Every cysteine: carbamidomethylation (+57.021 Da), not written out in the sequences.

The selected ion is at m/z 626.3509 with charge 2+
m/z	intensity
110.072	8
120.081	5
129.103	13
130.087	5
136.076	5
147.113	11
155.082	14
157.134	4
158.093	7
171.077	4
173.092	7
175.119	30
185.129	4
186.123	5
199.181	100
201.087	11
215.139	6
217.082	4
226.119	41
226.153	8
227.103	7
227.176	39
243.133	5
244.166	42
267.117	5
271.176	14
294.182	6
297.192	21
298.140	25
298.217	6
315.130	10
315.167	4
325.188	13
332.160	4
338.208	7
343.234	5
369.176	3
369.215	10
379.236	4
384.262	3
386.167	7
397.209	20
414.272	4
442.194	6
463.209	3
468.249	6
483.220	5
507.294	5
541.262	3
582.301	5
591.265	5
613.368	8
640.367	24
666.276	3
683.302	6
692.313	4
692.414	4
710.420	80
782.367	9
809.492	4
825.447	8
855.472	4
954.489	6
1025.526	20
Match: LIAENAPEAVPK, probability 0.99
Modifications: none
Theoretical neutral mass: 1250.6871 Da
Error: +0.2 ppm
Intensity explained: 45%
Organism: Spodoptera frugiperda
Neutral mass: 1250.687 Da
Order not shown by the fragments: N5-A6, P7-E8
Ions assigned: 129.103 -> y1-H2O, 130.087 -> y1-NH3, 147.113 -> y1, 199.181 -> a2, 226.153 -> y2-H2O, 227.176 -> b2, 244.166 -> y2, 298.140 -> internal APE, 315.130 -> internal AEN, 343.234 -> y3, 369.176 -> internal APEA, 386.167 -> internal AENA, 397.209 -> internal PEAV, 414.272 -> y4, 640.367 -> y6, 825.447 -> y8, 954.489 -> y9, 1025.526 -> y10

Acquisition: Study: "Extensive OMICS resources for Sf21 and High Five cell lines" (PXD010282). Organisms in this study: Spodoptera frugiperda and Trichoplusia ni. The sample: strain: Sf21; material: cells; extract: tryptic peptides, high pH reversed-phase prefractionated; method: MaxQuant Andromeda peak list, HCD FTMS. Proteins were proteolysed with trypsin. Peaks come from MaxQuant's processed lists, in which most multiply charged fragments are given as 1+.